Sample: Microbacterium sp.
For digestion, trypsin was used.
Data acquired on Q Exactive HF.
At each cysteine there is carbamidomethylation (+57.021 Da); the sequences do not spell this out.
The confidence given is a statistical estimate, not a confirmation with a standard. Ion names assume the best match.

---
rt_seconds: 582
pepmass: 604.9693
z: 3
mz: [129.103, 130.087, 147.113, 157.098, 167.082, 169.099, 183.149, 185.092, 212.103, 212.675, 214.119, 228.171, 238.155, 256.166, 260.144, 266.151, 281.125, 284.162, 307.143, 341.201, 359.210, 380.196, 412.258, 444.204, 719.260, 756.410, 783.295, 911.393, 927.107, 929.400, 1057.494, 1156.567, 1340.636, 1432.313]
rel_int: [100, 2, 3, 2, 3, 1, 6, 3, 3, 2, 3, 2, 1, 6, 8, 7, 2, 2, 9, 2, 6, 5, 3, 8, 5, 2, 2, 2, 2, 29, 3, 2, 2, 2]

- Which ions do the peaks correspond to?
  147.113 = y1, 307.143 = y2, 444.204 = y3, 719.260 = y5, 929.400 = y7, 1057.494 = y8, 1156.567 = y9, 1340.636 = y11, 260.144 = b2, 359.210 = b3, 756.410 = b7, 129.103 = y1-H2O, 130.087 = y1-NH3, 911.393 = y7-H2O, 341.201 = b3-H2O, 266.151 = internal-PSV-H2O, 284.162 = internal-PSV, 412.258 = internal-PSVK, 783.295 = internal-PICDHC

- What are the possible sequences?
  MKVNPSVKPICDHCK
Estimated confidence: 0.99
Other possibilities: n/a

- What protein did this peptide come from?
  50S ribosomal protein L36 (rpmJ, A0ACD4B4N1, Microbacterium maritypicum), residues 1 to 15.

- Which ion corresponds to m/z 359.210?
  Identity of m/z 359.210: b3 - the first 3 residues (MKV), charge 1+.

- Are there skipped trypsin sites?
  1, located after K2.

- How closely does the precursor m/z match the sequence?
  By calculation the m/z is 604.9688, which means an error of +0.9 ppm.